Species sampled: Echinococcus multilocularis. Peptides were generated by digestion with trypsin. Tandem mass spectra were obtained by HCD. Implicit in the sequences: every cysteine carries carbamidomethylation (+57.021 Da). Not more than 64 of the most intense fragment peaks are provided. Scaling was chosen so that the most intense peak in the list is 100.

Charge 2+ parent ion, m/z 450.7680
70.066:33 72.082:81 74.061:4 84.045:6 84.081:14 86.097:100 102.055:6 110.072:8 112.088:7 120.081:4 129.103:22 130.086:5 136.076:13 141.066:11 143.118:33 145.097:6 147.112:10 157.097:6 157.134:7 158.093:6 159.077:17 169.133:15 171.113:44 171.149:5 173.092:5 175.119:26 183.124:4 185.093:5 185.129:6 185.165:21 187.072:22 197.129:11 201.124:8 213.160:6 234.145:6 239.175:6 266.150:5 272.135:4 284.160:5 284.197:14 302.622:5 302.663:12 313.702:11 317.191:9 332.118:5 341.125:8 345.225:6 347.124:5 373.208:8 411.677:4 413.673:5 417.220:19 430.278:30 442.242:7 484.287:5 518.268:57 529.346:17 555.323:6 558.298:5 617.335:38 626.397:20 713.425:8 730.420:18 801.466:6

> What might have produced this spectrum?
VAIVTGANR - near certain, 99%

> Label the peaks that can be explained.
immonium V at 72.082, immonium T at 74.061, immonium L/I at 86.097, immonium R-17 at 112.088, int TG-18 at 141.066, a2 at 143.118, int AI-28 at 157.134, y1-17 at 158.093, int TG at 159.077, b2 at 171.113, y1 at 175.119, int AI at 185.129, int IV-28 at 185.165, int VT at 201.124, int IV at 213.160, y2-17 at 272.135, b3 at 284.197, y4 at 417.220, y5 at 518.268, y6 at 617.335, y7 at 730.420
Probable co-eluting peptide: GESPVIAAR [z=2] - b2 at 187.072, y3 at 317.191, y4 at 430.278, y5 at 529.346, y6 at 626.397